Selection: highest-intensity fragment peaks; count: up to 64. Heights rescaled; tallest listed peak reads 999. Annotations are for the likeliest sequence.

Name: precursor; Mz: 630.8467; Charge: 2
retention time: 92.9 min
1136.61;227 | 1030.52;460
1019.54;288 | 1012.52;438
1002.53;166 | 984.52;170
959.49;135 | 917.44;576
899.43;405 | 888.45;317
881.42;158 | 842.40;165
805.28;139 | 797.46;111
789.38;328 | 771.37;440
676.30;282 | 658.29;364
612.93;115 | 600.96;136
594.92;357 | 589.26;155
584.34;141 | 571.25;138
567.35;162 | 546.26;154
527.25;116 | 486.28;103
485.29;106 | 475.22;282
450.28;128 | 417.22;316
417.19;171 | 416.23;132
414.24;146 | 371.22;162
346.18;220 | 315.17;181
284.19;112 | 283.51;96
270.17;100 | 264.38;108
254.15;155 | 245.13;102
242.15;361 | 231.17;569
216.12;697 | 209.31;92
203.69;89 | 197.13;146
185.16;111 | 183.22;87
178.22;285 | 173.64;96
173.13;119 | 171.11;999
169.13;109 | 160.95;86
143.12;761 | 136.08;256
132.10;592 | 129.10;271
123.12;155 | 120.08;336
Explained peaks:
immonium F: 120.08
y1: 132.10
a2: 143.12
b2: 171.11
y2: 231.17
b3: 242.15
GGSL internal: 315.17
PFT internal: 346.18
PFTE internal: 475.22
b5: 486.28
PFTEGG internal: 589.26
b10-H2O: 899.43
b10: 917.44
a11: 1002.53
b11-H2O: 1012.52
y10: 1019.54
b11: 1030.52
Suggested sequence: GLAPFTEGGSLVL
Reliability: 99%
Chemical formula: C58H93N13O18
Calculated mass: 1259.6762 Da
Share of listed intensity explained: 45%
Cleavages seen: 6 of 12
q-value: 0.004
Neutral mass: 1259.679 Da
Residues whose order the peaks leave open: G1-L2, P4-F5, T6-S10

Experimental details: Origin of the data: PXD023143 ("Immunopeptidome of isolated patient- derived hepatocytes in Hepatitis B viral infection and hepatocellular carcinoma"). This one is from Homo sapiens. Sample details: extract: HLA-I bound peptides (immunoprecipitation). The peptides went into the measurement without being digested by a protease. The instrument was Orbitrap Fusion Lumos, and the fragmentation method was HCD.